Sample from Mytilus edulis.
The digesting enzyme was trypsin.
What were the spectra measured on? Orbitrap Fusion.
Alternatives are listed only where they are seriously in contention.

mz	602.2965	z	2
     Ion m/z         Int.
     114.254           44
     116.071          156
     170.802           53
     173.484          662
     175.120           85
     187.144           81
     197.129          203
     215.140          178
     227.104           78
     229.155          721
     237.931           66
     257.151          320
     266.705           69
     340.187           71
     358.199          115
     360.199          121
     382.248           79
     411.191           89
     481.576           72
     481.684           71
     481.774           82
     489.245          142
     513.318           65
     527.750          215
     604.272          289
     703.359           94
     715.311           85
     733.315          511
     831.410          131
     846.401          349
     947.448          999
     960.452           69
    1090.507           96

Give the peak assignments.
175.120 is y1 | 360.199 is y3 | 489.245 is y4 | 604.272 is y5 | 733.315 is y6 | 846.401 is y7 | 947.448 is y8 | 1090.507 is y9 | 257.151 is b2 | 358.199 is b3 | 715.311 is y6-H2O | 340.187 is b3-H2O | 229.155 is a2 | 187.144 is internal TL-CO | 197.129 is internal TL-H2O | 215.140 is internal TL

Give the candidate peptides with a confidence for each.
- IE[+14.0157]TLEDENAR, 90%

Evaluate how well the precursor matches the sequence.
The calculated m/z comes out at 602.2962, for an error of +0.5 ppm.

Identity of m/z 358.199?
m/z: 358.199 | Ion: b3 | Description: the first 3 residues (IET), charge 1+

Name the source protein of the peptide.
Uncharacterized protein (MEDL_49925, A0A8S3TVE5), residues 205 to 214; the same sequence is also encoded elsewhere (other genes: 2).